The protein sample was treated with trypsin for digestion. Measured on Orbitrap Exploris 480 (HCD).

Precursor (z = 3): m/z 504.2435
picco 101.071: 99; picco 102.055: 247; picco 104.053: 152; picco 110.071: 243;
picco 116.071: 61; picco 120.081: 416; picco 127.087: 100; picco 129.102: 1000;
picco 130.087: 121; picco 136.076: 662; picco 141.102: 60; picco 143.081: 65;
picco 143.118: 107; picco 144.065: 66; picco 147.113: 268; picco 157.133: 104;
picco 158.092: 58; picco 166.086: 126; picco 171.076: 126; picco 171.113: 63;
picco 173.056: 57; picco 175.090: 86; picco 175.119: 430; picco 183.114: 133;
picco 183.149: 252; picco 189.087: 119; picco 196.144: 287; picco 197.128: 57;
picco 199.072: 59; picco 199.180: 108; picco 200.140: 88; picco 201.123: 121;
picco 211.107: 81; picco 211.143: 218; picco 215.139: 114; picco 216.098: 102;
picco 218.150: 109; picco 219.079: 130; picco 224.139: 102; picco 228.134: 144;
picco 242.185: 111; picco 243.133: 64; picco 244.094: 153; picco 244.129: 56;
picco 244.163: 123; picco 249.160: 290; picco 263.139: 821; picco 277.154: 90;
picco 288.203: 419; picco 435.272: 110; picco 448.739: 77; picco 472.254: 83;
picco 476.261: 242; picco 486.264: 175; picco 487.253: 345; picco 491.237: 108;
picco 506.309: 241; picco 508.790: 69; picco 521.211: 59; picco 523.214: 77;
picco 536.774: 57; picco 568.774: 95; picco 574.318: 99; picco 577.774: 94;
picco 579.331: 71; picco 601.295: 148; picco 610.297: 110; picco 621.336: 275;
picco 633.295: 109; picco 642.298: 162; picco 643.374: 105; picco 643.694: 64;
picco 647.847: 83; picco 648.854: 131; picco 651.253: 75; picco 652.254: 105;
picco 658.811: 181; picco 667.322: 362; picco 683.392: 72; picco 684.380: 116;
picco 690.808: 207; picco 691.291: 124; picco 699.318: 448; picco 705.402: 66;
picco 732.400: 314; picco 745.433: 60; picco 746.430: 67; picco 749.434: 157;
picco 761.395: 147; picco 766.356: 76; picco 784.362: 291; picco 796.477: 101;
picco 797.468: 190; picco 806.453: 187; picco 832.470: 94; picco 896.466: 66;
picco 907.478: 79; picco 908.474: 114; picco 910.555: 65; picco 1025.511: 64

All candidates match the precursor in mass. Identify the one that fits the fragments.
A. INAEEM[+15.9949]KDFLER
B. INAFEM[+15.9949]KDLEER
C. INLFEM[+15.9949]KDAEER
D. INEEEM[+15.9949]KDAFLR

Which one? D, INEEEM[+15.9949]KDAFLR.

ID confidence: 99%
Peak assignments: 102.055 = imm. E, 104.053 = imm. M, 120.081 = imm. F, 158.092 = y1-NH3, 175.119 = y1, 200.140 = a2, 211.107 = b2-NH3, 228.134 = b2, 288.203 = y2, 435.272 = y3, 448.739 = y7++, 506.309 = y4, 568.774 = y9-H2O++, 577.774 = y9++, 610.297 = y10-CH4SO++, 621.336 = y5, 633.295 = y10-H2O++, 642.298 = y10++, 667.322 = y11-CH4SO++, 690.808 = y11-NH3++, 699.318 = y11++, 732.400 = y6-NH3, 749.434 = y6, 832.470 = y7-CH4SO, 896.466 = y7, 1025.511 = y8